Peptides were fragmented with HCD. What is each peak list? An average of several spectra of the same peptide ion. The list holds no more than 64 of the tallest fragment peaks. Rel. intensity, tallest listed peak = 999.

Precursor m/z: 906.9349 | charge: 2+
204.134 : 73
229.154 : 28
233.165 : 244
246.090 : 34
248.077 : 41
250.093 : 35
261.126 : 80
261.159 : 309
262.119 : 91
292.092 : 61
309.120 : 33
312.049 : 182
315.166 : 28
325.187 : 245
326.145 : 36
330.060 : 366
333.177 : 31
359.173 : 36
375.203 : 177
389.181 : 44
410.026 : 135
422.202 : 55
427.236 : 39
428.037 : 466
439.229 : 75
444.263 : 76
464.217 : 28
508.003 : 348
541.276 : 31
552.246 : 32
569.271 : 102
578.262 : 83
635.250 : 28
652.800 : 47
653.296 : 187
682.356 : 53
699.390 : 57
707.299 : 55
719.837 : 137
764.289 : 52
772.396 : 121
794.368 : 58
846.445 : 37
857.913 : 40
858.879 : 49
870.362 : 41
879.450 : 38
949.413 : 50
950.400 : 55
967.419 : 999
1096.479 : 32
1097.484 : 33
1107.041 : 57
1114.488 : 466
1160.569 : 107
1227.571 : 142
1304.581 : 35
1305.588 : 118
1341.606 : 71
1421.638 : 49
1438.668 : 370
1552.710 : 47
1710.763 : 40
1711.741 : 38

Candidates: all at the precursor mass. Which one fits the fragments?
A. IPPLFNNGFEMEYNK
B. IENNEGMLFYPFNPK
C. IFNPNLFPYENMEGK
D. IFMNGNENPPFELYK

The answer is IFNPNLFPYENMEGK, option C. Matched b and y fragment ions: 2 for A, 0 for B, 16 for C and 5 for D.

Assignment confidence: high, 99%
Peak annotations: 204.134: y2, 233.165: a2, 246.090: int NM, 261.126: int PY, 261.159: b2, 262.119: int FN, 315.166: y3-H2O, 325.187: int PNL, 326.145: int NPN, 333.177: y3, 359.173: int FNP, 375.203: b3, 439.229: int NPNL, 464.217: y4, 569.271: b5-NH3, 578.262: y5, 635.250: int PYENM, 682.356: b6-NH3, 707.299: y6, 719.837: y12(2+), 764.289: int PYENME, 846.445: b7, 870.362: y7, 949.413: y8-H2O, 950.400: y8-NH3, 967.419: y8, 1096.479: y9-H2O, 1097.484: y9-H2O+i, 1114.488: y9, 1227.571: y10, 1341.606: y11, 1421.638: y12-NH3, 1438.668: y12, 1552.710: y13